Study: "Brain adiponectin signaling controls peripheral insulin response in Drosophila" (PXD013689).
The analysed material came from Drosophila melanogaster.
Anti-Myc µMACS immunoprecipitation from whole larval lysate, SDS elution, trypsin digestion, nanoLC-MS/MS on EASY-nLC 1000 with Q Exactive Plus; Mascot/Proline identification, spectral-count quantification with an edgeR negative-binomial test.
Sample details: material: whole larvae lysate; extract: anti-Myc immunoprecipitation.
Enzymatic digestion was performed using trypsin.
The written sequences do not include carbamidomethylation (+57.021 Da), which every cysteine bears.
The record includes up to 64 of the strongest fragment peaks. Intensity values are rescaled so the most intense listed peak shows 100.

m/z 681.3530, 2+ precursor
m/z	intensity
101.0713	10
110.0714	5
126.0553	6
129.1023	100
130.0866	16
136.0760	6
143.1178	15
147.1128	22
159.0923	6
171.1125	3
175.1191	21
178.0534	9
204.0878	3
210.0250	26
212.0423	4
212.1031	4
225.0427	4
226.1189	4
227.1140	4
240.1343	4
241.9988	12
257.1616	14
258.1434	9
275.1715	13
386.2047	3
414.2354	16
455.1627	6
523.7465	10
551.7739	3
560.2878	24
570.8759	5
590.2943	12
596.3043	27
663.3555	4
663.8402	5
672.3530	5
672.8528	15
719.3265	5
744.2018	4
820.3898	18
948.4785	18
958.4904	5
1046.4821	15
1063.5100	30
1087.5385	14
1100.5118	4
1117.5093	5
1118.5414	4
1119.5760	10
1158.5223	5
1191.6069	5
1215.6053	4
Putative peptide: GLKDKTEWEQK, probability 90%
Calculated monoisotopic mass: 1360.6987 Da | Precursor error: -5.3 ppm | Matched intensity: 68% | Bond coverage: 9 of 10 | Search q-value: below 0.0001 | Protein: High mobility group protein Z (HmgZ, Q06943) | Organism: Drosophila melanogaster | Precursor neutral mass: 1360.691 Da
Ion assignments:
101.0713 → Q immonium
129.1023 → y1-18
130.0866 → y1-17
143.1178 → a2
147.1128 → y1
159.0923 → W immonium
171.1125 → b2
257.1616 → y2-18
258.1434 → y2-17
275.1715 → y2
386.2047 → y3-18
414.2354 → b4
523.7465 → y8-17(2+)
590.2943 → y4
596.3043 → y9(2+)
672.3530 → parent-18(2+)
672.8528 → parent-17(2+)
719.3265 → y5
820.3898 → y6
948.4785 → y7
958.4904 → b8
1046.4821 → y8-17
1063.5100 → y8
1087.5385 → b9
1191.6069 → y9
1215.6053 → b10